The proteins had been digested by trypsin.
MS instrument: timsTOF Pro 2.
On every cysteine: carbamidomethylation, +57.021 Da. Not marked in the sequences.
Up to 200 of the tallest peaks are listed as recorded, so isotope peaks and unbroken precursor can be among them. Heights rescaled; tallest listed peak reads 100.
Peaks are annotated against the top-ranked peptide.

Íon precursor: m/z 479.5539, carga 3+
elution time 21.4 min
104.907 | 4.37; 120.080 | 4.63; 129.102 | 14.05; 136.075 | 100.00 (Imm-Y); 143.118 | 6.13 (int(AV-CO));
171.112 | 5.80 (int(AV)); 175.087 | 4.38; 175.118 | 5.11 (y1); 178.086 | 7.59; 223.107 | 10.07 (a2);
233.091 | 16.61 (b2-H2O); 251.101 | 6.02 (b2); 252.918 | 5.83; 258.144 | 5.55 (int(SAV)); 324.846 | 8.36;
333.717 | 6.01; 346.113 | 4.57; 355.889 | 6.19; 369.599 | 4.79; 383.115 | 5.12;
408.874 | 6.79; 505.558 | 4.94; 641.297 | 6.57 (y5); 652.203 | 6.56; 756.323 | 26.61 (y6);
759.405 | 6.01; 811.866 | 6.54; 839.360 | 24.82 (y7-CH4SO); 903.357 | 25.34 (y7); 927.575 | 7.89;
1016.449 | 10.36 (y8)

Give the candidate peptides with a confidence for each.
YSAVIM[Oxidation]DEAHER
Confidence: 0.99
Close rivals: none

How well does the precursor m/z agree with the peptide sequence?
Theory gives m/z 479.5540; the error is then -0.2 ppm.

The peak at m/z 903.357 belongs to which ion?
The ion y7 gives the peak at m/z 903.357; it corresponds to the last 7 residues (MDEAHER), charge 1+.